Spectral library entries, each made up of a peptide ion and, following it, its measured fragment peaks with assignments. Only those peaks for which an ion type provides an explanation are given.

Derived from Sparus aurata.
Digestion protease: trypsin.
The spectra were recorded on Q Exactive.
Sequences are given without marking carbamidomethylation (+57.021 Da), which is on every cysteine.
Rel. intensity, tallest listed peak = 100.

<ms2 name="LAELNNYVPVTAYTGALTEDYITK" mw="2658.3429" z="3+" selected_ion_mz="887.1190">
<peaks>
  <Peak productMz="185.13" rel="38" annotation="b2"/>
  <Peak productMz="197.13" rel="38" annotation="internal-VP"/>
  <Peak productMz="201.12" rel="24" annotation="internal-VT"/>
  <Peak productMz="215.14" rel="20" annotation="internal-LT"/>
  <Peak productMz="228.13" rel="29" annotation="internal-LN"/>
  <Peak productMz="230.11" rel="27" annotation="internal-TGA"/>
  <Peak productMz="248.16" rel="31" annotation="y2"/>
  <Peak productMz="280.17" rel="100" annotation="internal-PVT-H2O"/>
  <Peak productMz="298.18" rel="35" annotation="internal-PVT"/>
  <Peak productMz="314.17" rel="20" annotation="b3"/>
  <Peak productMz="346.12" rel="25" annotation="internal-TED"/>
  <Peak productMz="369.21" rel="25" annotation="internal-PVTA"/>
  <Peak productMz="392.16" rel="17" annotation="internal-NNY"/>
  <Peak productMz="524.31" rel="30" annotation="y4"/>
  <Peak productMz="818.40" rel="27" annotation="b7"/>
  <Peak productMz="869.42" rel="68" annotation="y7"/>
  <Peak productMz="900.44" rel="29" annotation="b8-NH3"/>
  <Peak productMz="917.47" rel="65" annotation="b8"/>
  <Peak productMz="982.51" rel="42" annotation="y8"/>
  <Peak productMz="1110.57" rel="81" annotation="y10"/>
  <Peak productMz="1211.62" rel="46" annotation="y11"/>
  <Peak productMz="1374.68" rel="20" annotation="y12"/>
</peaks>
</ms2>
Assignment confidence: 99%

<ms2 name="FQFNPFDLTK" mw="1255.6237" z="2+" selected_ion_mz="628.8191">
<peaks>
  <Peak productMz="101.07" rel="4" annotation="imm(Q)"/>
  <Peak productMz="120.08" rel="100" annotation="imm(F)"/>
  <Peak productMz="129.10" rel="9" annotation="y1-H2O"/>
  <Peak productMz="130.09" rel="3" annotation="y1-NH3"/>
  <Peak productMz="147.11" rel="7" annotation="y1"/>
  <Peak productMz="197.13" rel="5" annotation="internal-LT-H2O"/>
  <Peak productMz="215.14" rel="13" annotation="internal-LT"/>
  <Peak productMz="217.13" rel="5" annotation="internal-PF-CO"/>
  <Peak productMz="230.15" rel="4" annotation="y2-H2O"/>
  <Peak productMz="245.13" rel="2" annotation="internal-PF"/>
  <Peak productMz="248.14" rel="2" annotation="a2"/>
  <Peak productMz="248.16" rel="3" annotation="y2"/>
  <Peak productMz="259.11" rel="11" annotation="b2-NH3"/>
  <Peak productMz="276.13" rel="18" annotation="b2"/>
  <Peak productMz="360.15" rel="13" annotation="internal-PFD"/>
  <Peak productMz="361.24" rel="4" annotation="y3"/>
  <Peak productMz="473.24" rel="5" annotation="internal-PFDL"/>
  <Peak productMz="476.27" rel="6" annotation="y4"/>
  <Peak productMz="720.39" rel="16" annotation="y6"/>
  <Peak productMz="834.43" rel="4" annotation="y7"/>
  <Peak productMz="981.50" rel="10" annotation="y8"/>
</peaks>
</ms2>
Assignment confidence: 99%